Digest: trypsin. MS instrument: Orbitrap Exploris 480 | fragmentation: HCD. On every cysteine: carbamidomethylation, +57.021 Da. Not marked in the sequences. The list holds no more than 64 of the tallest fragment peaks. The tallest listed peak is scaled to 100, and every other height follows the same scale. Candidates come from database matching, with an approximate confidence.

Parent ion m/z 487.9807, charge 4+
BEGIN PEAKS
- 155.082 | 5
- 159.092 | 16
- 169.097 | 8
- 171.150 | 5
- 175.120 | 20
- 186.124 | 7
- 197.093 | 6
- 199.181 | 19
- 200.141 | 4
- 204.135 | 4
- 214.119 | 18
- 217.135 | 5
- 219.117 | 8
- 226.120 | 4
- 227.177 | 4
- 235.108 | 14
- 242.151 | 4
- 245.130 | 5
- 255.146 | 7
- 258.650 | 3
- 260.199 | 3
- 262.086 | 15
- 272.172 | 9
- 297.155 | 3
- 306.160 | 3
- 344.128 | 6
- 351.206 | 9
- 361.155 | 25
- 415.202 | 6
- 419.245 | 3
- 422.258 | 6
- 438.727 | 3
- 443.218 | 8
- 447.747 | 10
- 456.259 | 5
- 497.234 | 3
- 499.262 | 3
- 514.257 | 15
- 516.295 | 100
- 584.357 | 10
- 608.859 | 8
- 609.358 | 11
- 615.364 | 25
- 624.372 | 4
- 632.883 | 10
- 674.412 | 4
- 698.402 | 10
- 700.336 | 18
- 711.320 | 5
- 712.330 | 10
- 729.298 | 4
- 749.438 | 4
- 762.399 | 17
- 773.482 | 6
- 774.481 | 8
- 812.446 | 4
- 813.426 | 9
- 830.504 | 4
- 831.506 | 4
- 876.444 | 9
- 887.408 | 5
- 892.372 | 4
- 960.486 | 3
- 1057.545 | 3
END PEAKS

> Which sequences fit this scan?
YGDKPEDSPFLWAHMR (0.99)

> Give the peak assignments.
175.120 y1, 306.160 y2, 443.218 y3, 514.257 y4, 700.336 y5, 813.426 y6, 960.486 y7, 1057.545 y8, 892.372 b8, 497.234 y4-NH3, 159.092 Imm-W

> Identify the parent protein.
Glycogen debranching enzyme (A0A8R2R4E8), residues 573 to 588 (shared; other genes: 1).

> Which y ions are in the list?
y1, y2, y3, y4, y5, y6, y7 and y8.

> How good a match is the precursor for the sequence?
Using the theoretical m/z of 487.9807, one obtains an error of 0.0 ppm.

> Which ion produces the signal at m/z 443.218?
m/z 443.218 represents y3, namely the last 3 residues (HMR), charge 1+.